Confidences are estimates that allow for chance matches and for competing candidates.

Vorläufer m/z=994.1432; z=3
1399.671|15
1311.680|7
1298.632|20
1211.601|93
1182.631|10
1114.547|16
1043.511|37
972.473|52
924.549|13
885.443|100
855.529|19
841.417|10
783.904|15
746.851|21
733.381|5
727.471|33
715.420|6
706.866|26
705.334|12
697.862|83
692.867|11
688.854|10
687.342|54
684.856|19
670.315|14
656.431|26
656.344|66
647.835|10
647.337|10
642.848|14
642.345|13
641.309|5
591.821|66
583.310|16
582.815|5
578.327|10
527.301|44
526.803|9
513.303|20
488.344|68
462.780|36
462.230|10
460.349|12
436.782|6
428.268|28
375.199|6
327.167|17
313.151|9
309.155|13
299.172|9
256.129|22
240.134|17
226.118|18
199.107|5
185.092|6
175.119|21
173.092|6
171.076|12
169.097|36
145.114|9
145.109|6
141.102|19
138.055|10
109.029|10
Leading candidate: (+144.10)-AK(+144.10)PAAQS(+79.97)EEETATSPAASPTPQSAER (near certain)
Modified residues: an iTRAQ 4-plex tag on the N-terminus, an iTRAQ 4-plex tag on K2 and phosphorylation on S7 | Molecular formula: C115[13C]6H199N34[15N]2O49P | Error: +0.4 ppm | Share of listed intensity explained: 77% | Bond coverage: 16 of 25 | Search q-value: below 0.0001 | Precursor neutral mass: 2979.408 Da | Residues the ladder does not order: A1-K2, P3-A4, S7-E10, T11-A12, P19-T20, P21-Q22, A24-E25
Explained peaks:
* 141.102 = internal PA-CO
* 145.109 = whole tag
* 169.097 = internal PA
* 173.092 = internal TA
* 175.119 = y1
* 185.092 = internal SP
* 199.107 = internal PT
* 226.118 = internal PQ
* 240.134 = internal PAA
* 256.129 = internal SPA
* 309.155 = internal TPQ-H2O
* 313.151 = internal PQS
* 327.167 = internal TPQ
* 375.199 = y3
* 428.268 = b6 2+
* 460.349 = a2
* 462.230 = y4
* 462.780 = b7-H3PO4 2+
* 488.344 = b2
* 527.301 = b8-H3PO4 2+
* 591.821 = b9-H3PO4 2+
* 641.309 = y13-NH3 2+
* 656.344 = b10-H3PO4 2+
* 656.431 = b4
* 670.315 = y6-NH3
* 687.342 = y6
* 705.334 = b10 2+
* 706.866 = b11-H3PO4 2+
* 727.471 = b5
* 746.851 = b11-H2O 2+
* 855.529 = b6
* 885.443 = y8
* 924.549 = b7-H3PO4
* 972.473 = y9
* 1043.511 = y10
* 1114.547 = y11
* 1182.631 = b9-H3PO4
* 1211.601 = y12
* 1298.632 = y13
* 1311.680 = b10-H3PO4
* 1399.671 = y14

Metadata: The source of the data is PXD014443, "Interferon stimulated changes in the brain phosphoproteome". This sample is of Mus musculus origin. Sample details: material: primary astrocytes; extract: singly phosphorylated peptides; fraction: 2. Digestion was done with trypsin. Run on Q Exactive.